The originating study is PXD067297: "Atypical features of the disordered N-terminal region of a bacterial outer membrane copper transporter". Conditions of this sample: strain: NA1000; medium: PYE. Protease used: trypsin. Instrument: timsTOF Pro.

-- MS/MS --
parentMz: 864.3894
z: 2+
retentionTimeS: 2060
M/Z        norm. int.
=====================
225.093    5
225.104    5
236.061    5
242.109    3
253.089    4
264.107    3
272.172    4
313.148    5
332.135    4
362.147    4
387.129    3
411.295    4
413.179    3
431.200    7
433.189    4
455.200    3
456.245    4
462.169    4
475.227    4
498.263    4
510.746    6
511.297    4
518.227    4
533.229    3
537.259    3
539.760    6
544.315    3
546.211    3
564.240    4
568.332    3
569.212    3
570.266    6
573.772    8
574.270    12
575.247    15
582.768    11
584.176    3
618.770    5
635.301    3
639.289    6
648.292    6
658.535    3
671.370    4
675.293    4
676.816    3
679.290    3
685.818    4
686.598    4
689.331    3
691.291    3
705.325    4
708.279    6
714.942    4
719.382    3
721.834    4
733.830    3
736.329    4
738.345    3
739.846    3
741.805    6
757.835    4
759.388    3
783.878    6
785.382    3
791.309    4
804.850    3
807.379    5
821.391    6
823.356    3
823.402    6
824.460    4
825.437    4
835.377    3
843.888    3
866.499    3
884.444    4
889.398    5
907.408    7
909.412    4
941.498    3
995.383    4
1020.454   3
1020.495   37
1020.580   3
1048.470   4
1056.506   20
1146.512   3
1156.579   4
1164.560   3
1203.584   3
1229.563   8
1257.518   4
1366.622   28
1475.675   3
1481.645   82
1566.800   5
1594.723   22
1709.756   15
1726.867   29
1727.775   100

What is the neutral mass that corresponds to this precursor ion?
Using (m/z − 1.00728) × 2, the mass is 1726.764 Da.

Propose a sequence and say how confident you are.
DHPYGHTVIGSMADLD (prob. 99%)

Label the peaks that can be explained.
362.147 is y3+ | 433.189 is y4+ | 564.240 is y5+ | 708.279 is y7+ | 1475.675 is y14+ | 738.345 is y14++ | 253.089 is b2+ | 907.408 is b8+ | 1020.495 is b9+ | 510.746 is b9++ | 1164.560 is b11+ | 582.768 is b11++ | 648.292 is b12++ | 1366.622 is b13+ | 1481.645 is b14+ | 1594.723 is b15+ | 546.211 is y5-H2O+ | 332.135 is b3-H2O+ | 889.398 is b8-H2O+ | 1146.512 is b11-H2O+ | 573.772 is b11-H2O++ | 639.289 is b12-H2O++ | 225.093 is a2+ | 455.200 is int(HPYG)

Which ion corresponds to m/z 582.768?
m/z 582.768 is identified as b11++, representing the first 11 residues (DHPYGHTVIGS), charge 2+.